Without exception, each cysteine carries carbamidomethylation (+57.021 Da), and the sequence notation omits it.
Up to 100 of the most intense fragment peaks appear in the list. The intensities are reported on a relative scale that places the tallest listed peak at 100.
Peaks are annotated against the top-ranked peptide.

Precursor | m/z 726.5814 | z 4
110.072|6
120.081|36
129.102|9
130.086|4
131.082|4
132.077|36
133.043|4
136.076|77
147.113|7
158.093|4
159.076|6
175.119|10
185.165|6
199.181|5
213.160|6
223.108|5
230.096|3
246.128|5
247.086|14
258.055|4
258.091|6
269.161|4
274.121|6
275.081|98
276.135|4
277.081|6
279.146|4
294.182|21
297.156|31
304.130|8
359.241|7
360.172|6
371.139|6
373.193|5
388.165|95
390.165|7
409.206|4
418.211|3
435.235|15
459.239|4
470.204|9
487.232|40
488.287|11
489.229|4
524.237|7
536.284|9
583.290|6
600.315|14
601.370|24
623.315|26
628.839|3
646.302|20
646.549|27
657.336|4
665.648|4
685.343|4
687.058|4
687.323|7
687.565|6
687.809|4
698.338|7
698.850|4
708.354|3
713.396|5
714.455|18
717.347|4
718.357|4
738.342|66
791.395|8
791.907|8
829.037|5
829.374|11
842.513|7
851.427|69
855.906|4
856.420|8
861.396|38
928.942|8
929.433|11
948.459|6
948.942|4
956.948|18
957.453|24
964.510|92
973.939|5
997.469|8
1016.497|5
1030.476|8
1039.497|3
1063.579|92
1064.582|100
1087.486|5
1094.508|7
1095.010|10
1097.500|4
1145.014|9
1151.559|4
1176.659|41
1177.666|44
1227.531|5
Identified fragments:
147.113  y1
294.182  y2
409.206  y3
524.237  y4
928.942  y16++
997.469  y17++
829.037  y21+++
861.396  y22+++
646.302  y22++++
159.076  b2
129.102  y1-H2O
130.086  y1-NH3
304.130  b3-H2O
131.082  a2
110.072  Imm-H
120.081  Imm-F
133.043  Imm-C(cam)
136.076  Imm-Y
646.549  y22++++ 13C
829.374  y21+++ 13C
Possible sequences:
#1 ASYPCMSLHGGIDQYDRDSIIN(+0.98)DFK [likely]

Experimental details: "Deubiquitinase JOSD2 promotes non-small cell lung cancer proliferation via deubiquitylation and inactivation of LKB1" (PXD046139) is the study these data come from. This sample is of Homo sapiens origin. The study asks how the deubiquitinase JOSD2 promotes non-small cell lung cancer growth, and it identifies LKB1 as a substrate whose kinase activity JOSD2 suppresses. Sample details: material: cell lysate affinity pull-down. The proteins were cleaved with trypsin. Setup: Q Exactive Plus, HCD.